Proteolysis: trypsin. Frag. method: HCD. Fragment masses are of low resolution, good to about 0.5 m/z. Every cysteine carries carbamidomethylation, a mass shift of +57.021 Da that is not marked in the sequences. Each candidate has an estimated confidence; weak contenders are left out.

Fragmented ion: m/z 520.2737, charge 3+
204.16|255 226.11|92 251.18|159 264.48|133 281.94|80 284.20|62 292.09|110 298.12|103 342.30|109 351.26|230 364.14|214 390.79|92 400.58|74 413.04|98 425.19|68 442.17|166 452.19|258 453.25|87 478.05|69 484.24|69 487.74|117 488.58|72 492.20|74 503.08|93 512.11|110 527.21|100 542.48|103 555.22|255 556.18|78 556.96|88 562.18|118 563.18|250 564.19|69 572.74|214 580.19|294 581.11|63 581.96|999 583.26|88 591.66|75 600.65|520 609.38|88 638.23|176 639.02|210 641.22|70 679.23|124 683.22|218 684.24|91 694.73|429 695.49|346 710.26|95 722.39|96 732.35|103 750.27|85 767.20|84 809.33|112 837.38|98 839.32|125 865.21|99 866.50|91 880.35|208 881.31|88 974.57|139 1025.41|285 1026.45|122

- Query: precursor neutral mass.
  A neutral mass of 1557.799 Da follows from (m/z − 1.00728) × 3.

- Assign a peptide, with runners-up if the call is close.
  GILLHCDAVQTFGK, 99%

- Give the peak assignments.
  581.96 -> y10^2+, 694.73 -> y12^2+, 580.19 -> y5, 1025.41 -> y9, 452.19 -> y4, 204.16 -> y2, 563.18 -> y5-NH3, 351.26 -> y3, 880.35 -> b8, 638.23 -> y11^2+, 679.23 -> y6, 1026.45 -> y9 isotope, 562.18 -> y5-H2O, 809.33 -> b7, 865.21 -> y8, 881.31 -> b8 isotope, 453.25 -> y4 isotope, 750.27 -> y7, 564.19 -> y5-NH3 isotope, 581.11 -> y5 isotope, 284.20 -> b3

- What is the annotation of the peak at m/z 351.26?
  m/z 351.26 = y3; the last 3 residues (FGK), charge 1+.

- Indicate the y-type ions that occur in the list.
  y2, y3, y4, y5, y6, y7, y8, y9, y10, y11 and y12.

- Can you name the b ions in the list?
  b3, b7 and b8.